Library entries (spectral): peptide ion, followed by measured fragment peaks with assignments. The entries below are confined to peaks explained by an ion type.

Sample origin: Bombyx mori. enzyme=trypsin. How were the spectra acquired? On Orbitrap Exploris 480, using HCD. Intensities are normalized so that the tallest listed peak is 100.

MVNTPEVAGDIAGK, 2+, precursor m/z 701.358
147.113	58	y1
203.122	77	a2
204.135	16	y2
231.117	34	b2
275.172	17	y3
326.173	8	int(PEV)
345.159	27	b3
388.257	13	y4
428.204	9	b4-H2O
446.210	10	b4
478.758	23	y10++
560.302	17	y6
569.260	20	int(PEVAGD)
577.299	10	y12-H2O++
631.338	25	y7
692.359	15	parent-H2O++
730.408	17	y8
859.457	9	y9
956.507	100	y10
1057.548	11	y11
1153.593	7	y12-H2O
1171.609	22	y12
Match confidence: 0.99

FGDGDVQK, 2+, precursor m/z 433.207
101.071	5	Imm-Q
120.081	100	Imm-F
129.103	47	y1-H2O
130.087	11	y1-NH3
147.113	17	y1
177.103	5	a2
205.098	4	b2
228.136	2	int(VQ)
257.164	4	y2-H2O
258.145	7	y2-NH3
275.174	6	y2
288.082	2	int(DGD)
322.155	2	y6-H2O++
345.104	2	int(GDGD)
374.241	4	y3
546.291	5	y5
661.316	5	y6
718.339	22	y7
Match confidence: 0.99

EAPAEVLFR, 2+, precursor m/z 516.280
112.088	1	Imm-R-NH3
120.081	3	Imm-F
141.103	40	int(AP-CO)
158.093	3	y1-NH3
169.098	40	int(AP)
173.092	35	a2
175.119	19	y1
183.077	12	b2-H2O
201.088	10	b2
213.160	2	int(VL)
229.118	2	int(EV)
270.146	3	a3
280.131	11	b3-H2O
298.141	31	b3
300.157	3	int(AEV)
305.160	6	y2-NH3
322.188	10	y2
351.168	4	b4-H2O
397.210	7	int(PAEV)
407.235	3	y7-H2O++
416.241	62	y7++
418.248	4	y3-NH3
435.273	31	y3
480.212	3	b5-H2O
510.294	3	int(PAEVL)
534.341	40	y4
645.377	6	y5-H2O
646.360	2	y5-NH3
663.384	77	y5
716.408	4	y6-H2O
734.421	100	y6
814.450	2	y7-NH3
831.474	55	y7
Match confidence: 0.99

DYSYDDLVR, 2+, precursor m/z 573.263
136.076	44	Imm-Y
158.093	3	y1-NH3
175.119	22	y1
251.103	100	a2
257.161	3	y2-NH3
261.088	2	b2-H2O
274.188	3	y2
279.098	12	b2
344.146	2	int(DDL)
348.120	5	b3-H2O
366.130	3	b3
387.272	13	y3
394.124	2	int(YDD)
481.160	3	int(SYDD)
502.301	16	y4
617.327	24	y5
780.391	25	y6
849.414	3	y7-H2O
850.404	2	y7-NH3
867.423	68	y7
Match confidence: 0.99